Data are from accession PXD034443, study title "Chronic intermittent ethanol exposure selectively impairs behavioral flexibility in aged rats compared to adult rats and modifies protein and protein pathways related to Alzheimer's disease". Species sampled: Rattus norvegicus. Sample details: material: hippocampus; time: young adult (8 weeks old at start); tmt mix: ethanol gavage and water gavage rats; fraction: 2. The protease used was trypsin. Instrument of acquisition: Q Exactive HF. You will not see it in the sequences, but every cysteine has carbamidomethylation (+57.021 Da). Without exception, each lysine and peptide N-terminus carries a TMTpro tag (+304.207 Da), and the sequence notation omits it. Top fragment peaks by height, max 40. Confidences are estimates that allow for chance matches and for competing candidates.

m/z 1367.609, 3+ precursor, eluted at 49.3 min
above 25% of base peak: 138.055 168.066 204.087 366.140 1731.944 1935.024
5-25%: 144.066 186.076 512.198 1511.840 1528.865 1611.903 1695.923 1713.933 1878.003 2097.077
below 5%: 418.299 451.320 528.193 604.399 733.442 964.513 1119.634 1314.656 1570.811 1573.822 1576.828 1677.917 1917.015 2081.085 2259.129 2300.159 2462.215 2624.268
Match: LSVECANK carrying about 2571 Da of N-glycan of unsettled composition, taking the precursor as the M+1 isotope peak 90%
Peak assignments: 138.055: ox HexNAc fragment; 144.066: ox HexNAc fragment; 168.066: ox HexNAc-2H2O; 186.076: ox HexNAc-H2O; 204.087: ox HexNAc; 366.140: ox HexHexNAc; 418.299: b1; 451.320: y1; 512.198: ox HexHexNAcFuc; 528.193: ox Hex2HexNAc; 604.399: b3; 733.442: b4; 964.513: b6; 1528.865: Y0; 1731.944: Y1; 1878.003: Y1+Fuc; 1935.024: Y2; 2081.085: Y2+Fuc; 2097.077: Y3; 2259.129: Y4